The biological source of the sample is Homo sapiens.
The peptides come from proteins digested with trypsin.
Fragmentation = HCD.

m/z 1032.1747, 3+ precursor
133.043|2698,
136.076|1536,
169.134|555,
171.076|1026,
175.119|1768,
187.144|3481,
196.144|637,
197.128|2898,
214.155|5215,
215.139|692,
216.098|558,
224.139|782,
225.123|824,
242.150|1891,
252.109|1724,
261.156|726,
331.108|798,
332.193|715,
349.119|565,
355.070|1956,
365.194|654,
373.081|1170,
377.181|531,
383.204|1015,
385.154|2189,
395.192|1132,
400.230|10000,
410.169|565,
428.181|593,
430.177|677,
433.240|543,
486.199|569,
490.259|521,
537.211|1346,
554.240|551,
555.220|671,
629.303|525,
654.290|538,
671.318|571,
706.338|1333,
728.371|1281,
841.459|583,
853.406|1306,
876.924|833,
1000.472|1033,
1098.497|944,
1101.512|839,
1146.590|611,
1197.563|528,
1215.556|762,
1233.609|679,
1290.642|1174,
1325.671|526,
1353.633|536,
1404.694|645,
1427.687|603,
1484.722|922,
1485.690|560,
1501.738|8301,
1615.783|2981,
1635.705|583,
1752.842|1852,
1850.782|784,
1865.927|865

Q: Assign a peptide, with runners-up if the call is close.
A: QLC[+57.0215]TSVYYTIIHNPNGSGTFIVNDPQR (0.99)

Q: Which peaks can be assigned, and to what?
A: 175.119: y1 | 400.230: y3 | 629.303: y5 | 728.371: y6 | 841.459: y7 | 1146.590: y10 | 1290.642: y12 | 1404.694: y13 | 1501.738: y14 | 1615.783: y15 | 1752.842: y16 | 876.924: y16++ | 1865.927: y17 | 242.150: b2 | 383.204: y3-NH3 | 1484.722: y14-NH3 | 224.139: b2-H2O | 225.123: b2-NH3 | 385.154: b3-NH3 | 486.199: b4-NH3 | 671.318: b6-H2O | 1098.497: b9-H2O | 214.155: a2 | 187.144: internal TI-CO | 197.128: internal TI-H2O | 215.139: internal TI | 252.109: internal HN | 331.108: internal C[+57.0215]TS-H2O | 349.119: internal C[+57.0215]TS | 365.194: internal IHN | 410.169: internal YYT-H2O | 428.181: internal YYT | 133.043: immonium C(cam) | 136.076: immonium Y